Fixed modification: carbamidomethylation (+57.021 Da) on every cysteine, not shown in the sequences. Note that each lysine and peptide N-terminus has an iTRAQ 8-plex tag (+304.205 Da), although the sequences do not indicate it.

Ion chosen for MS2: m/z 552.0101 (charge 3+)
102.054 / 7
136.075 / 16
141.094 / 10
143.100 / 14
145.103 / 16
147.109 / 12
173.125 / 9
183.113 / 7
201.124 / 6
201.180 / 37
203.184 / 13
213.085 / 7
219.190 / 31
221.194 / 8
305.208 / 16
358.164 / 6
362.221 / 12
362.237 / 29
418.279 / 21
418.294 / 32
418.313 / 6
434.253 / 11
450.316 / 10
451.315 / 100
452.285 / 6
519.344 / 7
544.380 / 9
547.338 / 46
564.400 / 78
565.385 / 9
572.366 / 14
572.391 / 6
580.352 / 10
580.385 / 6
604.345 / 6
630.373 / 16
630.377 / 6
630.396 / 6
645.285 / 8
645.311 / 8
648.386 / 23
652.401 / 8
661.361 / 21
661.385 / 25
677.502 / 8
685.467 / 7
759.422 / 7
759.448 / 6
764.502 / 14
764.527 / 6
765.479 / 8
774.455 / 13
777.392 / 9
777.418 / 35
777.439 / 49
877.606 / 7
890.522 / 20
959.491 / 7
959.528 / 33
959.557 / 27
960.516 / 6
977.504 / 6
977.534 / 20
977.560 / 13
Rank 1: LETELSLLK
Estimated probability: 0.99
Modified residues: only the fixed ones
Calculated mass: 1653.0174 Da
Mass error: -5.4 ppm
Cleavages seen: 8 of 8
Order not shown by the fragments: none
What each peak is:
102.054,E immonium
183.113,int LS-18
201.124,int LS
418.294,b1
451.315,y1
519.344,a2
547.338,b2
564.400,y2
630.377,b3-18
648.386,b3
759.422,b4-18
764.527,y4
777.439,b4
877.606,y5
890.522,b5
959.528,b6-18
977.534,b6

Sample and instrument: Taxonomy: Arachis hypogaea. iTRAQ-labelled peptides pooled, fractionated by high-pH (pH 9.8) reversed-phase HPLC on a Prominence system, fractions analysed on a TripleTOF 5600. Proteins were subjected to digestion with trypsin. Data were collected on TripleTOF 5600.